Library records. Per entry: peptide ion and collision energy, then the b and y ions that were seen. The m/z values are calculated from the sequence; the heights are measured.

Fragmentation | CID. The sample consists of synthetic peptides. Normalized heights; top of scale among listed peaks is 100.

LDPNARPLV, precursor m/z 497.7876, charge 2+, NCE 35
229.118 3 b2
328.223 2 y3
383.732 100 y7^2
439.248 4 b8^2
440.214 2 b4
441.246 2 y8^2
484.324 2 y4
555.361 1 y5
667.352 2 b6
669.404 1 y6
766.457 9 y7

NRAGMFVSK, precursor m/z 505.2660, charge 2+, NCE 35
147.113 7 y1
200.109 1 b4^2
234.145 40 y2
271.151 6 b2
333.213 9 y3
334.675 2 y6^2
339.163 3 b6^2
342.188 2 b3
388.697 3 b7^2
399.210 2 b4
432.213 11 b8^2
448.245 10 y8^2
480.282 10 y4
530.250 12 b5
611.322 2 y5
668.344 4 y6
677.319 47 b6
739.381 10 y7
776.387 100 b7
863.419 43 b8

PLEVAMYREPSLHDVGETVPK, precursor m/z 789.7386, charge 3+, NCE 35
244.166 14 y2
340.187 14 b3
343.234 1 y3
439.255 8 b4
444.282 10 y4
480.752 2 b8^2
491.254 14 y9^2
510.292 7 b5
545.273 35 b9^2
547.796 3 y10^2
573.324 2 y5
591.312 3 y11^2
593.800 2 b10^2
630.346 15 y6
637.316 2 b11^2
639.838 52 y12^2
641.333 10 b6
693.858 2 b12^2
704.359 3 y13^2
729.414 22 y7
762.387 27 b13^2
782.410 7 y14^2
804.396 3 b7
819.901 31 b14^2
844.441 21 y8
863.942 28 y15^2
869.435 20 b15^2
897.946 4 b16^2
929.462 46 y16^2
960.497 7 b8
962.467 30 b17^2
964.980 84 y17^2
981.500 16 y9
1012.991 17 b18^2
1014.515 33 y18^2
1062.525 52 b19^2
1079.036 100 y19^2
1089.540 36 b9
1094.584 2 y10
1111.052 3 b20^2
1135.578 19 y20^2
1181.616 2 y11
1186.593 1 b10
1273.625 3 b11
1278.669 4 y12
1386.709 14 b12

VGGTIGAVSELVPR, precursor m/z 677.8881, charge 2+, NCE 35
272.172 74 y2
315.166 5 b4
371.240 48 y3
400.237 8 y7^2
428.250 13 b5
484.324 15 y4
485.272 4 b6
520.809 3 y10^2
556.309 8 b7
571.332 2 y11^2
599.843 2 y12^2
613.367 21 y5
628.354 2 y13^2
655.377 17 b8
700.399 67 y6
742.409 4 b9
799.467 43 y7
870.504 20 y8
871.452 12 b10
927.526 100 y9
984.536 34 b11
1040.610 22 y10
1083.604 76 b12
1180.657 4 b13

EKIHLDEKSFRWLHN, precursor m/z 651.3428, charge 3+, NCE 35
258.145 4 b2
270.120 9 y2
363.196 1 y5^2
371.229 14 b3
383.204 3 y3
436.730 3 y6^2
480.246 12 y7^2
497.272 4 b8^2
508.288 4 b4
540.788 1 b9^2
544.293 19 y8^2
569.283 14 y4
608.815 97 y9^2
614.322 30 b10^2
621.372 9 b5
666.328 9 y10^2
692.373 4 b11^2
722.870 45 y11^2
725.384 11 y5
736.399 24 b6
791.400 100 y12^2
841.954 24 b13^2
847.942 99 y13^2
865.441 5 b7
872.453 7 y6
910.484 39 b14^2
911.989 18 y14^2
959.485 7 y7
993.536 3 b8